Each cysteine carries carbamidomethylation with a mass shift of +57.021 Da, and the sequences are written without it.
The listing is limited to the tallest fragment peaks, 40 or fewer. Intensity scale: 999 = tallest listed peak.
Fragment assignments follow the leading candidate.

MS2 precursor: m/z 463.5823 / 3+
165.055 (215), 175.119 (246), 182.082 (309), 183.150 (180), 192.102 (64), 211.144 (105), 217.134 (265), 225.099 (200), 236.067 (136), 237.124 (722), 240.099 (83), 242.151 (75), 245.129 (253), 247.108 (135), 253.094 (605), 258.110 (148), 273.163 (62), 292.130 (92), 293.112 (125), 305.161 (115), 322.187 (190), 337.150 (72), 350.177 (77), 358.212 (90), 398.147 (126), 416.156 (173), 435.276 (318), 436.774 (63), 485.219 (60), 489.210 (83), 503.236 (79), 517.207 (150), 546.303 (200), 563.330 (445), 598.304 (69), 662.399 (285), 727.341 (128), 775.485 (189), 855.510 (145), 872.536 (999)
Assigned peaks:
175.119 y1
322.187 y2
435.276 y3
563.330 y4
662.399 y5
775.485 y6
872.536 y7
436.774 y7++
517.207 b4
727.341 b6
305.161 y2-NH3
546.303 y4-NH3
855.510 y7-NH3
247.108 b2-H2O
237.124 a2
489.210 a4
183.150 internal PL-CO
211.144 internal PL
225.099 internal DH-CO
242.151 internal QL
253.094 internal DH
416.156 internal YDH
Suggested sequence: TYDHPLVQLFR (confident)
Modifications: none; Mass error: +0.2 ppm; Explained intensity: 71%; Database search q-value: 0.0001; Taxon: Bombyx mori; Precursor neutral mass: 1387.725 Da

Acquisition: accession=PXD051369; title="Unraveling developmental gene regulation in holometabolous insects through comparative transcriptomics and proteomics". Sample origin: Bombyx mori. The peptides result from digestion with trypsin. Mass spectrometer: Orbitrap Exploris 480. Fragmentation method: HCD.